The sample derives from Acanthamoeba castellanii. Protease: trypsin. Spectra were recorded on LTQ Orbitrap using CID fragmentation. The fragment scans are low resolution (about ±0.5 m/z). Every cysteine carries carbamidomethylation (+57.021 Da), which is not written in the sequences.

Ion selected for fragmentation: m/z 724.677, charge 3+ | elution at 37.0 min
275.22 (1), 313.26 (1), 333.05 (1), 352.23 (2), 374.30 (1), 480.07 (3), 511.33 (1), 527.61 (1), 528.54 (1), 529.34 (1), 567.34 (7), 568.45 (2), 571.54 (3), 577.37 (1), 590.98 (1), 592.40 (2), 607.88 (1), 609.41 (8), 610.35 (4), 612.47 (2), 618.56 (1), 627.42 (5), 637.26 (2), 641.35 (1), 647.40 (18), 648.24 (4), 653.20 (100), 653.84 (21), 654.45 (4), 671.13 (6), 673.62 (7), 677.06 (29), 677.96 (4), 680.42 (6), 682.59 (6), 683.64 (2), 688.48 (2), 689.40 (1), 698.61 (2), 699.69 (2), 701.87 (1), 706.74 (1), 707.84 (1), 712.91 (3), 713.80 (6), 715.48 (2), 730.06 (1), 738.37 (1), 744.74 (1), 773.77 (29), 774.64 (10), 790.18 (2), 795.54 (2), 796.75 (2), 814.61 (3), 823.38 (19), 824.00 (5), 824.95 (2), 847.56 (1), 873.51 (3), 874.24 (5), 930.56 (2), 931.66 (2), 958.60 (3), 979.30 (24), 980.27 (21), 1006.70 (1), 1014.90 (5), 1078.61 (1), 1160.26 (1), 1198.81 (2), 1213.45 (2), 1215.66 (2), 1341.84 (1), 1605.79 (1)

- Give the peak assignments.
  y5 at 567.34 | y6 +D at 682.59 | y7 +L at 795.54 | y8 +Y at 958.60 | y8++ at 480.07 | y11++ +CNI at 673.62 | y13++ +AE at 773.77 | y14++ +V at 823.38 | y15++ +T at 873.51 | y17++ +PN at 979.30 | y17+++ at 653.20 | y18++ +A at 1014.90 | y18+++ at 677.06 | b7 at 627.42 | b8 +A at 698.61 | b7-H2O at 609.41 | y17-H2O+++ or y17-NH3+++ at 647.40 | y5 iso1 at 568.45 | y6 iso1 at 683.64

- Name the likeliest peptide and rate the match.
  GSAPNTVAECNIYLDPHSAR [0.99]

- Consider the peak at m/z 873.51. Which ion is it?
  That's y15++ at m/z 873.51, in other words the last 15 residues (TVAECNIYLDPHSAR), charge 2+.

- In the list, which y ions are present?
  y5, y6, y7, y8, y11, y13, y14, y15, y17 and y18.